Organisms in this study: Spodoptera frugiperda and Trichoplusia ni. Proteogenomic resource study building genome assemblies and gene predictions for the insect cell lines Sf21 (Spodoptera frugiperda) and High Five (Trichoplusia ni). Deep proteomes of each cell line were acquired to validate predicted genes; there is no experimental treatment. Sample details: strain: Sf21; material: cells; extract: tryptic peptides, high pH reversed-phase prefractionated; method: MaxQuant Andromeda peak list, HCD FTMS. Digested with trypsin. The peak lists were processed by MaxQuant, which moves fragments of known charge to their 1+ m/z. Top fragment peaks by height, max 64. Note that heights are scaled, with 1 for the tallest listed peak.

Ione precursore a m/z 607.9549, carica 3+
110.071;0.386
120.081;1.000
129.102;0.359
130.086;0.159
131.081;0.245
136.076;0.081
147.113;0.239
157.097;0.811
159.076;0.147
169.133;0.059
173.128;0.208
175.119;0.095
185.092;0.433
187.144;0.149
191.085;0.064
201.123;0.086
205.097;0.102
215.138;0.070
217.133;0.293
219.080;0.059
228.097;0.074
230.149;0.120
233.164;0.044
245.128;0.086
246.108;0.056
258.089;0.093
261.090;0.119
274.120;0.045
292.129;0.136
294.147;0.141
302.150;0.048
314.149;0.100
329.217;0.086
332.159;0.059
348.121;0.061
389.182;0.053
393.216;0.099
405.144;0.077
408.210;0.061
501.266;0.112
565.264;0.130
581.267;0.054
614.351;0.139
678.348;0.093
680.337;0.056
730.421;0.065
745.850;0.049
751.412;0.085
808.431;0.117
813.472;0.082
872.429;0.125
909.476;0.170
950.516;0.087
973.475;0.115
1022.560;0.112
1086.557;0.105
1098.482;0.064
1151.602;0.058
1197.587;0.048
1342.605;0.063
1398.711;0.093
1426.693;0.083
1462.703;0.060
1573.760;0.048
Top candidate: SPFGSMELTGHLGDVM(ox)K
Confidence in the match: 0.99
Other candidates: none found
Monoisotopic mass: 1820.8437 Da
Precursor mass error: -0.5 ppm
Precursor neutral mass: 1820.843 Da
Peak annotations: 110.071 [imm(H)], 120.081 [imm(F)], 129.102 [y1-H2O], 130.086 [y1-NH3], 131.081 [internal TG-CO], 147.113 [y1], 157.097 [a2], 159.076 [internal TG], 185.092 [b2], 187.144 [internal LT-CO], 191.085 [internal SM-CO], 205.097 [internal FG], 215.138 [internal LT], 217.133 [internal PF-CO], 219.080 [internal SM], 230.149 [y2-CH4SO], 245.128 [internal PF], 261.090 [internal ME], 274.120 [internal FGS-H2O], 292.129 [internal FGS], 294.147 [y2], 302.150 [internal PFG], 314.149 [b3-H2O], 329.217 [y3-CH4SO], 332.159 [b3], 348.121 [internal SME], 389.182 [b4], 393.216 [y3], 405.144 [internal GSME], 408.210 [y7 2+], 501.266 [y5-CH4SO], 565.264 [y5], 614.351 [y6-CH4SO], 678.348 [y6], 745.850 [y14 2+], 751.412 [y7-CH4SO], 808.431 [y8-CH4SO], 872.429 [y8], 909.476 [y9-CH4SO], 973.475 [y9], 1022.560 [y10-CH4SO], 1086.557 [y10], 1151.602 [y11-CH4SO], 1197.587 [y11-H2O], 1426.693 [y14-CH4SO], 1573.760 [y15-CH4SO]